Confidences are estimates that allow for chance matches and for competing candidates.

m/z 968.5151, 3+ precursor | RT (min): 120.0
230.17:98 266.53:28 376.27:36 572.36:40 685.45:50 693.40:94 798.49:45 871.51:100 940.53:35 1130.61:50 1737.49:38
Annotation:
mz,ion
376.27,y1
693.40,y3
572.36,b3
685.45,b4
871.51,b6
1130.61,b8
230.17,intact tag
Possible identities:
1. (+229.16)-LTQLGEC(+57.02)VVESANPAADLIWMK(+229.16) [probable]
PTMs: a TMT 6/10/11-plex tag on the N-terminus, carbamidomethylation on C7 and a TMT 6/10/11-plex tag on K22
Calculated monoisotopic mass: 2902.5338 Da
Mass error: -3.6 ppm
Intensity explained: 76%
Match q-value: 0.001
Protein match: CD166 antigen homolog A (alcama, Q90460)
Residues: 148-169
Organism: Danio rerio
Residues whose order the peaks leave open: L1-Q3, G5-E6, C7-V8, V9-I19, W20-M21

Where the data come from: Source organism: Danio rerio. Recorded for this sample: material: testis; time: 21 days exposure. Proteolytic enzyme: trypsin. Instrument = Q Exactive.